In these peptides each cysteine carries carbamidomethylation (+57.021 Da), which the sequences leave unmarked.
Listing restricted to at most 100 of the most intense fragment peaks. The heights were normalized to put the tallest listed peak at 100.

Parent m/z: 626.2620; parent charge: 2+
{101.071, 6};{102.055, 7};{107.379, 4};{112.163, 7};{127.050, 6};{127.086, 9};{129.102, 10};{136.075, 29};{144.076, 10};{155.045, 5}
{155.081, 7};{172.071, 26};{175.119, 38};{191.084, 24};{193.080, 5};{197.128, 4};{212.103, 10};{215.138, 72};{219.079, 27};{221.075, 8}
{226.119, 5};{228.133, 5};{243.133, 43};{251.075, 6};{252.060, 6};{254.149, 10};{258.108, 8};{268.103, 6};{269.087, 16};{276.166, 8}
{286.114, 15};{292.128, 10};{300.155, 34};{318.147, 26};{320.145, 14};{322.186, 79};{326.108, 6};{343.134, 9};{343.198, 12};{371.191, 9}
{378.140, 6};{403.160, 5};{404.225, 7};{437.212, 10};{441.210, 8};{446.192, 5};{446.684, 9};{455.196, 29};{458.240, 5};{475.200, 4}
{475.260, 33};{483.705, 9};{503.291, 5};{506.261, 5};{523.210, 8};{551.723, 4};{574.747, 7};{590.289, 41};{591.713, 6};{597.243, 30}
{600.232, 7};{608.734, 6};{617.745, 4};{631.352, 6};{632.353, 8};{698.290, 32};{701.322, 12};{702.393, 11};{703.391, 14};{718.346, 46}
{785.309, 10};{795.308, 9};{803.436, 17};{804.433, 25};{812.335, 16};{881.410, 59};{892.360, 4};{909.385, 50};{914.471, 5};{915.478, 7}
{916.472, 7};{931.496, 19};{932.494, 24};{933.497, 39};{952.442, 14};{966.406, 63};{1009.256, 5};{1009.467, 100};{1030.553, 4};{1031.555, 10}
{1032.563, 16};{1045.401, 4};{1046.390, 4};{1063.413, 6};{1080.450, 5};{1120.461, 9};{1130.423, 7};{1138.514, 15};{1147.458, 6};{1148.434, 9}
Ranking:
#1 NGNGPNTCDFR	confident, 99%
Elemental formula: C49H74N18O19S
Matched intensity: 31%
Matched peaks: 144.076: a2, 155.045: b2-NH3, 172.071: b2, 175.119: y1, 268.103: b3-H2O, 269.087: b3-NH3, 286.114: b3, 322.186: y2, 326.108: b4-NH3, 343.134: b4, 437.212: y3, 446.192: y7-H2O(2+), 446.684: y7-NH3(2+), 455.196: y7(2+), 483.705: y8(2+), 597.243: y4, 617.745: prec-NH3(2+), 698.290: y5, 795.308: y6-NH3, 812.335: y6, 892.360: y7-NH3, 909.385: y7, 966.406: y8, 1063.413: y9-NH3, 1080.450: y9
Another precursor seems to contribute: LEGAYQDAQTR/2 at m/z 626.30, with 243.133: b2, 276.166: y2, 300.155: b3, 371.191: b4, 404.225: y3, 475.260: y4, 590.289: y5, 718.346: y6, 881.410: y7, 952.442: y8, 1009.467: y9, 1138.514: y10

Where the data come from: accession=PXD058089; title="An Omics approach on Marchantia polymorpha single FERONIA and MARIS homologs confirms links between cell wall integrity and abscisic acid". This one is from Marchantia polymorpha. The sample: run type: fraction series; material: thallus with rhizoids; pooled conditions: Tak-1, Tak-2, Mpfer-1, Mpmri-1; extract: strong cation exchange fractionation; fraction: SCX fraction 5. The peptides result from digestion with trypsin. Which instrument and fragmentation? Q Exactive Plus and HCD.